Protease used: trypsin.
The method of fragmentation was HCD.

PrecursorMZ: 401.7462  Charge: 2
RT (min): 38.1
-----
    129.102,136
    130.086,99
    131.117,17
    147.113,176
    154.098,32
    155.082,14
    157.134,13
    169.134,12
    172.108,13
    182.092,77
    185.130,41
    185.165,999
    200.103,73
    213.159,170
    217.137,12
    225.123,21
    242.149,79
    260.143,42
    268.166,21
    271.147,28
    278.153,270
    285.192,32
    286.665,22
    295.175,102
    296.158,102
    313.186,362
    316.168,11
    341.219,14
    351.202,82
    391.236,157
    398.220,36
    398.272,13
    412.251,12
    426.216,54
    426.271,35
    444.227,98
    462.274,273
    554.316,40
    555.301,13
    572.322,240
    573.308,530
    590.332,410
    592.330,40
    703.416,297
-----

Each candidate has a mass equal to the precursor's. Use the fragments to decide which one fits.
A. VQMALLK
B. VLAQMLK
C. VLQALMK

C
Matched b and y ions stand at 2 for A, 6 for B and 9 for C.

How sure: 99%
Peak annotations:
185.165 a2
573.308 y5-NH3
590.332 y5
313.186 int(LQA)
703.416 y6
462.274 y4
278.153 y2
147.113 y1
213.159 b2
391.236 y3
129.102 y1-H2O
130.086 y1-NH3
444.227 int(QALM)
242.149 int(LQ)
200.103 int(QA)
260.143 y2-H2O
185.130 int(AL)
426.271 int(LQAL)
341.219 b3
157.134 int(AL-CO)
172.108 int(QA-CO)
412.251 b4
316.168 int(ALM)